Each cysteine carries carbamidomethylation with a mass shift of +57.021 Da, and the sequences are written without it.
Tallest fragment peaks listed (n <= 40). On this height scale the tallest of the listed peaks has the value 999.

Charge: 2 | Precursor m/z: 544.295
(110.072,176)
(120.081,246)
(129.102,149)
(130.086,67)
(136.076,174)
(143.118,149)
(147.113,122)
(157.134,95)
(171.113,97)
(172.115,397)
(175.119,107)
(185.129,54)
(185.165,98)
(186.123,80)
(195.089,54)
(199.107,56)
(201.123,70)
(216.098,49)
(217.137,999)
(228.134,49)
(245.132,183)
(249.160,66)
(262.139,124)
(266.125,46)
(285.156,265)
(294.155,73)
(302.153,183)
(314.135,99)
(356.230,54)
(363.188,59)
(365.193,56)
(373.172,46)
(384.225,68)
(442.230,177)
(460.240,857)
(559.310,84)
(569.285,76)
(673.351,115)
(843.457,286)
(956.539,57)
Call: MLGINVPTDK
Est. probability: 99%
PTMs: none
Chemical formula: C47H82N12O15S
Calculated monoisotopic mass: 1086.5743 Da
Bond coverage: 9 of 9
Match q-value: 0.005
Precursor neutral mass: 1086.575 Da
Termini: one end was not made by the enzyme
Residues the ladder does not order: none
Fragment matches: 217.137 [a2]; 460.240 [y4]; 843.457 [y8]; 285.156 [internal-GIN]; 302.153 [b3]; 245.132 [b2]; 442.230 [y4-H2O]; 143.118 [internal-LG-CO]; 129.102 [y1-H2O]; 262.139 [y2]; 147.113 [y1]; 673.351 [y6]; 314.135 [internal-PTD]; 171.113 [internal-LG]; 559.310 [y5]; 384.225 [internal-GINV]; 130.086 [y1-NH3]; 363.188 [y3]; 956.539 [y9]; 199.107 [internal-PT]; 228.134 [internal-IN]

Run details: The study covers Spodoptera frugiperda and Trichoplusia ni. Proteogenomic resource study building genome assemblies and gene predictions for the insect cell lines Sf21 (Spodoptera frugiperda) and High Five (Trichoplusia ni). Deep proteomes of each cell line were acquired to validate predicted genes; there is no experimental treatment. Sample details: strain: Sf21; material: cells; extract: tryptic peptides, high pH reversed-phase prefractionated; method: MaxQuant Andromeda peak list, HCD FTMS. The proteins were cleaved with trypsin. Charge deconvolution was applied to those fragments whose charge was readable.